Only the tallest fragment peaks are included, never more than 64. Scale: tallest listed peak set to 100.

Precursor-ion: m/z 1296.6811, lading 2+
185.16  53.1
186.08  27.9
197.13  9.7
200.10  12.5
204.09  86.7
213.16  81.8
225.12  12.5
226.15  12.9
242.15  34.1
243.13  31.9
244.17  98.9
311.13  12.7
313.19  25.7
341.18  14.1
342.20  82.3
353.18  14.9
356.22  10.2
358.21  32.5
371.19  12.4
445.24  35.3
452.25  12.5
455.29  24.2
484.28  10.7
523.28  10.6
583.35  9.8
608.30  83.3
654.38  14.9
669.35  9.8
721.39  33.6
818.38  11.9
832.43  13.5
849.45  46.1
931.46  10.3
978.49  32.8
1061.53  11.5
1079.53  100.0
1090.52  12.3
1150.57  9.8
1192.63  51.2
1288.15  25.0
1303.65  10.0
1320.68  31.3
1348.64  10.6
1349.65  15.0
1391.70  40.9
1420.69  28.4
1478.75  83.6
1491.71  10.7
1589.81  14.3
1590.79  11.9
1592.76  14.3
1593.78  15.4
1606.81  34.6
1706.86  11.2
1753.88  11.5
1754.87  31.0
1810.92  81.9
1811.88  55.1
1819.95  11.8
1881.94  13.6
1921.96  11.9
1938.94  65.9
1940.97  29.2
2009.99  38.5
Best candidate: VLELQAGAGFQSAQITEQIYSNPK [90%]
Formula: C115H182N30O38
Monoisotopic mass: 2591.3231 Da
Share of listed intensity explained: 75%
Protein's organism: Dreissena polymorpha
Neutral mass: 2591.348 Da
Marked peaks:
mz,ion
185.16,a2
200.10,QA internal
213.16,b2
225.12,LE-H2O internal
226.15,y2-H2O
242.15,LQ internal
243.13,LE internal
244.17,y2
313.19,LQA internal
341.18,y3-NH3
342.20,b3
353.18,ELQ-H2O internal
356.22,LEL internal
358.21,y3
371.19,ELQ internal
445.24,y4
455.29,b4
484.28,LELQ internal
583.35,b5
608.30,y5
654.38,b6
721.39,y6
832.43,y7-NH3
849.45,y7
978.49,y8
1061.53,y9-H2O
1079.53,y9
1192.63,y10
1288.15,parent-NH3^2+
1303.65,y11-NH3
1320.68,y11
1391.70,y12
1478.75,y13
1606.81,y14
1753.88,y15
1810.92,y16
1881.94,y17
1938.94,y18
2009.99,y19

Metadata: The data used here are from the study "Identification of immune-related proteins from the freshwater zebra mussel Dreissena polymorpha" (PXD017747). The specimen is from Dreissena polymorpha. Digestion enzyme: trypsin. Instrument of acquisition: Q Exactive HF.